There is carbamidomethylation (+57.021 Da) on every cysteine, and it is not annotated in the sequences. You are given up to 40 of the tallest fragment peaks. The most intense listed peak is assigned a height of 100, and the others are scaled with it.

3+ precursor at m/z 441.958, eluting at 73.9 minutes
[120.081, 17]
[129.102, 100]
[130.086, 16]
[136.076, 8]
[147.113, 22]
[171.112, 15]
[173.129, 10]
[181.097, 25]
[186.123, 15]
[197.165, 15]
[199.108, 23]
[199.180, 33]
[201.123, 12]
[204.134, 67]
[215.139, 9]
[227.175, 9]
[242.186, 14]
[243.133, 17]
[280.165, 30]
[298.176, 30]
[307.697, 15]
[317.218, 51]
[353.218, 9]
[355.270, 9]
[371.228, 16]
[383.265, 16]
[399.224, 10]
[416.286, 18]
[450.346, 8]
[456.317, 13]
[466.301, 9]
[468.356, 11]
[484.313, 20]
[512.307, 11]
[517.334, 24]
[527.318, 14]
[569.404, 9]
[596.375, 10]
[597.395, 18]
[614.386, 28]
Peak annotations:
ion	m/z
y1-H2O	129.102
y2	204.134
y3	317.218
a2	199.180
int. PTV	298.176
int. PTV-H2O	280.165
y6	614.386
int. PT-H2O	181.097
y5	517.334
int. PT	199.108
y1	147.113
int. IKLE	484.313
y4	416.286
b5	597.395
int. LE	243.133
y1-NH3	130.086
int. KLE	371.228
int. IG	171.112
y2-H2O	186.123
y6++	307.697
int. IK	242.186
int. TV	201.123
b4	468.356
int. TV-CO	173.129
y6-H2O	596.375
int. KLE-H2O	353.218
a5	569.404
b2	227.175
b3	355.270
int. LE-CO	215.139
b4-H2O	450.346
Interpretation: IIKLEIPTVIGK [0.99]
PTMs: none
Bond coverage: 10 of 11
From protein: Pyrrolidone-carboxylate peptidase (pcp, Q73RB6)
Species: Treponema denticola
Residues whose order the peaks leave open: none

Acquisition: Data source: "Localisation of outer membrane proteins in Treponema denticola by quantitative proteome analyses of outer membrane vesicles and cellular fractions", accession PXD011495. Sample origin: Treponema denticola ATCC 35405. Sample details: strain: ATCC 35405. The protein sample was treated with trypsin for digestion. MS instrument: Q Exactive.